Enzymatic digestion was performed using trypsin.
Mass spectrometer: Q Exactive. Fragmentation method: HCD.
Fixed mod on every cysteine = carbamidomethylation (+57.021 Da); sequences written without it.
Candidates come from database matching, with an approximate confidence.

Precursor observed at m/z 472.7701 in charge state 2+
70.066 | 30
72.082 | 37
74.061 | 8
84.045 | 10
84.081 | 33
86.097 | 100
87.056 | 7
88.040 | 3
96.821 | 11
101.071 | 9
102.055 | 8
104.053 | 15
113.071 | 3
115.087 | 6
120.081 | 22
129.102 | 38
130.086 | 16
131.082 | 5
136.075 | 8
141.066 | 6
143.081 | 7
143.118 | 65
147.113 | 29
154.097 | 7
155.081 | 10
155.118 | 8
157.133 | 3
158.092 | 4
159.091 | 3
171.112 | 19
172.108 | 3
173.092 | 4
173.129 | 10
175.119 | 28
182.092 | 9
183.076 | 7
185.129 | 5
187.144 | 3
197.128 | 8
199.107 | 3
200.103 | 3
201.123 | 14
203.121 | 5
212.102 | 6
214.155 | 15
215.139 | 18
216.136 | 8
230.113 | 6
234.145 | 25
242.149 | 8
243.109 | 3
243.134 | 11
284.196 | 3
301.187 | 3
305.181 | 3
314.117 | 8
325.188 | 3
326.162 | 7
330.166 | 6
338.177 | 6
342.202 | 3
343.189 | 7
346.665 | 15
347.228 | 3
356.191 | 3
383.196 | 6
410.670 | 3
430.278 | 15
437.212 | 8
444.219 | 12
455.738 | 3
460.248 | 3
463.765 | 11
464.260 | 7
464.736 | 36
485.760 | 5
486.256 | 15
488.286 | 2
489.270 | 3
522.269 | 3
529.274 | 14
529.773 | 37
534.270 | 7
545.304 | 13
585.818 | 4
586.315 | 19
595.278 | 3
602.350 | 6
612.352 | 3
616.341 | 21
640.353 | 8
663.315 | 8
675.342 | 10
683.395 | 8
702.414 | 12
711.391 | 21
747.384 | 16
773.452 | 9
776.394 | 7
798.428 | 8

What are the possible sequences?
{"WRPSLASK": 0.90}

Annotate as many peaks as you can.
{"147.113": "y1", "234.145": "y2", "305.181": "y3", "602.350": "y6", "343.189": "b2", "640.353": "b5", "711.391": "b6", "798.428": "b7", "129.102": "y1-H2O", "130.086": "y1-NH3", "216.136": "y2-H2O", "201.123": "y4-NH3(2+)", "326.162": "b2-NH3", "683.395": "a6", "463.765": "precursor-H2O(2+)", "464.260": "precursor-NH3(2+)", "70.066": "immonium P", "84.081": "immonium K-NH3", "86.097": "immonium L/I", "159.091": "immonium W"}
Another precursor seems to contribute: QAMADALAR (2+), giving y1 175.119, b2 200.103, y4 430.278, y5 545.304, y6 616.341, y7 747.384